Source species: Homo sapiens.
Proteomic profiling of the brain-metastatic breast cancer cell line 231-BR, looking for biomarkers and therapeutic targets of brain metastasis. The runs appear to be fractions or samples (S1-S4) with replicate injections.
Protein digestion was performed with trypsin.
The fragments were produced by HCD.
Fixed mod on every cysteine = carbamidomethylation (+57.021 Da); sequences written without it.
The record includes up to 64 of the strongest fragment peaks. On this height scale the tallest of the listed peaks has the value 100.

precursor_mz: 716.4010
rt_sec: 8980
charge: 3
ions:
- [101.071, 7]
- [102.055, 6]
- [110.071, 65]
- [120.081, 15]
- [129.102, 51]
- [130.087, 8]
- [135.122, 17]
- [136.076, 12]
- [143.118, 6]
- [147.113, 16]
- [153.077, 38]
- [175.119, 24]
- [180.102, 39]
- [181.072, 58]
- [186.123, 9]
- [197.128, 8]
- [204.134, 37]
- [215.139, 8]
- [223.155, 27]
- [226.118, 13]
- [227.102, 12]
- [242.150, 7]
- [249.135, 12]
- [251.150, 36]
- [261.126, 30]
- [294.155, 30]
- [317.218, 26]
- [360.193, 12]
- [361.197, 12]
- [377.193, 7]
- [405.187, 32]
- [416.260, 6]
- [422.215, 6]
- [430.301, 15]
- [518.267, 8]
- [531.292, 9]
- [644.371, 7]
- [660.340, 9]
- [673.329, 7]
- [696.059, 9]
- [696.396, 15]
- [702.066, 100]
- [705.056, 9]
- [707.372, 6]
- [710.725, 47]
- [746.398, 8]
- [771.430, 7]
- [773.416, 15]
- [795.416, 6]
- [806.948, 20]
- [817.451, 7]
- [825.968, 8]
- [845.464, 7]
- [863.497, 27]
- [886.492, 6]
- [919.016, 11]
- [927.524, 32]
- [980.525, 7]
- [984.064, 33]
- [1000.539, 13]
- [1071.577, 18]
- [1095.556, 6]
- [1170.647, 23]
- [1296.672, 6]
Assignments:
- 101.071: Q immonium
- 102.055: E immonium
- 110.071: H immonium
- 129.102: y1-H2O
- 130.087: y1-NH3
- 147.113: y1
- 153.077: a1
- 181.072: b1
- 186.123: y2-H2O
- 204.134: y2
- 242.150: internal LQ
- 294.155: b2
- 317.218: y3
- 405.187: b3-NH3
- 422.215: b3
- 430.301: y4
- 518.267: b4-NH3
- 673.329: b11-NH3(2+)
- 710.725: p-NH3(3+)
- 771.430: y13(2+)
- 806.948: y14(2+)
- 863.497: y15(2+)
- 919.016: y16-NH3(2+)
- 927.524: y16(2+)
- 984.064: y17(2+)
Top candidate: (carb)-HLQLAIRNDEELNKLLGK (confidence 0.99)
Modifications: carbamylation on the N-terminus
Error: -2.2 ppm
Matched intensity: 51%